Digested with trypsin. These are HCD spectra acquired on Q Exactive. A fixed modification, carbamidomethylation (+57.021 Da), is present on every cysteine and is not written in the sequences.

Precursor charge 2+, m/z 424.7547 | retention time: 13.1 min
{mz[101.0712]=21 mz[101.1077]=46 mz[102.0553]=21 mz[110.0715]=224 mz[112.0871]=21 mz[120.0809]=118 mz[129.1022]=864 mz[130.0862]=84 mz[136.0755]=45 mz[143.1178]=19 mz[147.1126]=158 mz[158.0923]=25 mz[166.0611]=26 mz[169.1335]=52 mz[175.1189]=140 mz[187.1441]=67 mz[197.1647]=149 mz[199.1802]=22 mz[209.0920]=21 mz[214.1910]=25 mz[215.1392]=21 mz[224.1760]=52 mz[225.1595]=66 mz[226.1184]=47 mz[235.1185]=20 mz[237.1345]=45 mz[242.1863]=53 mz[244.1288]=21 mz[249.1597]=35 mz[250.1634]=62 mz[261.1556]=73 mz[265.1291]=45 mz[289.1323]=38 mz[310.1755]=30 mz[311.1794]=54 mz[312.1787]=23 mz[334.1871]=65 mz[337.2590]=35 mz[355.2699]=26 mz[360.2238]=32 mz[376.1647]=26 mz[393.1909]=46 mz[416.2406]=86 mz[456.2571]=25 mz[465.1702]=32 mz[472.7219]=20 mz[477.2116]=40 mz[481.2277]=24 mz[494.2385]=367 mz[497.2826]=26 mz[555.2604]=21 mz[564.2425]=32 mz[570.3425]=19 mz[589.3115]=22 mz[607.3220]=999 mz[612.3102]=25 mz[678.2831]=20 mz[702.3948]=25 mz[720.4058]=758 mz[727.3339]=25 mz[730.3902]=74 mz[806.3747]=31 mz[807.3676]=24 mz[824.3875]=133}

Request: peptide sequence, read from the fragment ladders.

Precursor m/z 424.7547 at 2+ works out to 847.495 Da neutral mass.

y ions in order from the C-terminus, measured from water plus a proton (19.018):
y1 175.1189: +156.1011 = R
y3 393.1909: +218.0720 = a gap consistent with A + M(+15.99), or M + S
y4 494.2385: +101.0476 = T
y5 607.3220: +113.0835 = L/I
y6 720.4058: +113.0838 = L/I
Last y ion to whole peptide (MH+): 128.10 = K

The b series goes from the N-terminus, and its starting value is a proton (1.007):
b2 242.1863: +241.1790 = a gap consistent with K + L/I
b3 355.2699: +113.0836 = L/I

Reading, N- to C-terminus: KLLT<gap 218.0720>R (unresolved stretches are given as masses). L = Leu or Ile.

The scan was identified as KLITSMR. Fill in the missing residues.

218.0720 = SM (calculated 218.073)
Its calculated mass is 847.495 Da, and the precursor gives 847.495.

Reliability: 99%
Identified fragments: y1 = 175.1189, y3 = 393.1909, y4 = 494.2385, y5 = 607.3220, y6 = 720.4058, b2 = 242.1863, b3 = 355.2699, y1-NH3 = 158.0923, y2-NH3 = 289.1323, y3-NH3 = 376.1647, y4-NH3 = 477.2116, y5-H2O = 589.3115, y6-H2O = 702.3948, b2-H2O = 224.1760, b2-NH3 = 225.1595, b3-H2O = 337.2590, a1 = 101.1077, a2 = 214.1910, parent-NH3++ = 416.2406, int(IT-CO) = 187.1441, int(IT) = 215.1392, imm(R-NH3) = 112.0871